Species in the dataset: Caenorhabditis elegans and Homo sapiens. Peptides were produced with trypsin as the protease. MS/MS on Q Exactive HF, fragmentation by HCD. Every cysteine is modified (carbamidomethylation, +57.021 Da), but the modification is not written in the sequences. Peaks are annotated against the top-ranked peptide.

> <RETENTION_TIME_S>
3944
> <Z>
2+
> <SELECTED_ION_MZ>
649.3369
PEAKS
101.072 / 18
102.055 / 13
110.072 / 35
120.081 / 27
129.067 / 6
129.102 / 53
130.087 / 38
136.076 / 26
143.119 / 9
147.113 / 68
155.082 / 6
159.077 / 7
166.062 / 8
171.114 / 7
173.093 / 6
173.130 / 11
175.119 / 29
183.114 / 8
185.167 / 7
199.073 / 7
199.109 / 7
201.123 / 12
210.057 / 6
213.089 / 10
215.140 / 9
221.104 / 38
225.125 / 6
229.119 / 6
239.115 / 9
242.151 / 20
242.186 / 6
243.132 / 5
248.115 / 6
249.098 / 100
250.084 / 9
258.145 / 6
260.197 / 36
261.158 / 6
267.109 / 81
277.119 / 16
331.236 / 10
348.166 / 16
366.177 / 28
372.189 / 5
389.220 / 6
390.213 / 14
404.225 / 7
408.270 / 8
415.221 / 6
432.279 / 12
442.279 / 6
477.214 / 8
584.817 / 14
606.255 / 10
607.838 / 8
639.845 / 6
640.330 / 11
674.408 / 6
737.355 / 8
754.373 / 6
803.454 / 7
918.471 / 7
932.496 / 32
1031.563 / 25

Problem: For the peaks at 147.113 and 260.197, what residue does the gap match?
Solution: A residue mass of 113.084, that of leucine or isoleucine (L/I), matches the observed gap of 113.084.

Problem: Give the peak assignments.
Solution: 102.055 (a(1)); 110.072 (imm H); 129.102 (y(1)-H2O); 130.087 (y(1)-NH3); 147.113 (y(1)); 155.082 (internal TA-H2O); 173.093 (internal TA); 201.123 (internal VE-CO); 215.140 (internal EI-CO); 225.125 (internal EI-H2O); 229.119 (internal VE); 239.115 (a(2)); 242.186 (y(2)-H2O); 243.132 (internal EI); 249.098 (b(2)-H2O); 260.197 (y(2)); 267.109 (b(2)); 331.236 (y(3)); 348.166 (b(3)-H2O); 366.177 (b(3)); 415.221 (internal IETA); 432.279 (y(4)); 477.214 (b(4)-H2O); 584.817 (y(10)++); 606.255 (b(5)-H2O); 640.330 (p-H2O++); 674.408 (y(6)); 737.355 (b(6)); 803.454 (y(7)); 932.496 (y(8)); 1031.563 (y(9))

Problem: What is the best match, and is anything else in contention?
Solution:
  EHVEEIETALK (confident)

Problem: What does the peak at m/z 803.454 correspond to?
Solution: Assignment for m/z 803.454: y(7), i.e. the last 7 residues (EIETALK), charge 1+.

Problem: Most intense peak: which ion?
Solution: The ion b(2)-H2O gives the peak at m/z 249.098; it corresponds to the first 2 residues (EH), charge 1+ after loss of water.